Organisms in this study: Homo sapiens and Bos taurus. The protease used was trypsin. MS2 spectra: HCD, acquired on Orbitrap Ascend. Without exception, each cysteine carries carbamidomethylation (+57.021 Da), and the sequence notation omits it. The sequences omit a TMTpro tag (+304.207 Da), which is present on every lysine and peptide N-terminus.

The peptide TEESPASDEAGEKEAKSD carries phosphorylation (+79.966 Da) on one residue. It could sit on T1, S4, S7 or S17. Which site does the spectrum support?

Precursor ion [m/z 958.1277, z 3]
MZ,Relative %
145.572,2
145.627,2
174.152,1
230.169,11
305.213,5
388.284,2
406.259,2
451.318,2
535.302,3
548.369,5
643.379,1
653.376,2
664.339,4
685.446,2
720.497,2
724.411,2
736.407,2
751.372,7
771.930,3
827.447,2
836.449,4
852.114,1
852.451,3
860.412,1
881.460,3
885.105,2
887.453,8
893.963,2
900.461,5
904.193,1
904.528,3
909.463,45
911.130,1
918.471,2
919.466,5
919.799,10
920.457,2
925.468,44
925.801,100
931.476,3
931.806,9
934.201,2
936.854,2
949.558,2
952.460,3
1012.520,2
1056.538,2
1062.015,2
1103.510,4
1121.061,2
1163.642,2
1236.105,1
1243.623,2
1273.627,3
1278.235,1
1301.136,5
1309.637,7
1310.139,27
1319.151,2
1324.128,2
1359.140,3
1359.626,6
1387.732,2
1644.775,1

The modification sits at S7, so the peptide is TEESPAS(ph)DEAGEKEAKSD. The ion evidence from b4 at 751.372 and b6 at 919.466 matches a modified S7 and not a modification on S4. A modification at S7 accounts for b3 at 664.339, b4 at 751.372 and b6 at 919.466, whereas one at T1 does not. ion(s): y4 at 724.411, y9 2+ at 771.930 and y10 2+ at 836.449 | fits: S7 | does not fit: S17.

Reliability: high
Labelled peaks:
whole tag	305.213
b1	406.259
b2	535.302
y6 2+	643.379
y3	653.376
b3	664.339
y4	724.411
y8 2+	736.407
b4	751.372
y9 2+	771.930
y10-H2O 2+	827.447
y10 2+	836.449
y11 2+	893.963
b6	919.466
precursor-H3PO4 3+	925.468
precursor-H3PO4 3+ iso1	925.801
precursor-NH3 3+	952.460
y14-H3PO4 2+	1012.520
b8-H3PO4	1103.510